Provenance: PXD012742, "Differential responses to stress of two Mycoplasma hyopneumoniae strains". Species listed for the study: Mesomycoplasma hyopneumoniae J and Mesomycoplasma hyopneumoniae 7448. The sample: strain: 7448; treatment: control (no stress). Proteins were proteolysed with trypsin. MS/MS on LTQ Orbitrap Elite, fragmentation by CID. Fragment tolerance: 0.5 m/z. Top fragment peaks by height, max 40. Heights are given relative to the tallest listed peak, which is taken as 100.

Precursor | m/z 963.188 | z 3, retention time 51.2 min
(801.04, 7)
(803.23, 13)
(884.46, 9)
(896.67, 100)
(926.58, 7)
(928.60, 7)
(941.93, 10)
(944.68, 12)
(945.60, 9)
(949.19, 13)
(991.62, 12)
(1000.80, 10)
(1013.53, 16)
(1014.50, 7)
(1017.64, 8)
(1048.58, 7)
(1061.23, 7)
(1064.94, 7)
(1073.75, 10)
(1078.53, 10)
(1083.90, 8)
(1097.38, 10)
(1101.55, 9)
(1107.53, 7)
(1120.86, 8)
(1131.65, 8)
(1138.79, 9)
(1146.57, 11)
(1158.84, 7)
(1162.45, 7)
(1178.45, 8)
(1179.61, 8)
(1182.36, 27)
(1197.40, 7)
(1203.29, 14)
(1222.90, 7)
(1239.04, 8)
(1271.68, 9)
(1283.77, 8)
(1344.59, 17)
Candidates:
1. SLPNLAVYRPGDENELKAAYELILAK - 90%
PTMs: none; Formula: C131H211N33O40; Explained intensity: 46%; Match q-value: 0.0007; Protein: transketolase (tkt, Q4A9Q9); Protein positions: 459-484; Organism: Mesomycoplasma hyopneumoniae; Measured neutral mass: 2886.542 Da; Order not shown by the fragments: S1-L2, P3-N4, Y8-D12, E13-K17, A18-L22, I23-K26
Peak identities: 803.23 (y14^2), 896.67 (y24^3), 949.19 (b17^2), 991.62 (y9), 1097.38 (y19^2), 1101.55 (b20^2 or y10-H2O), 1146.57 (y20^2), 1182.36 (y21^2), 1222.90 (b22^2), 1239.04 (y22^2), 1283.77 (b12)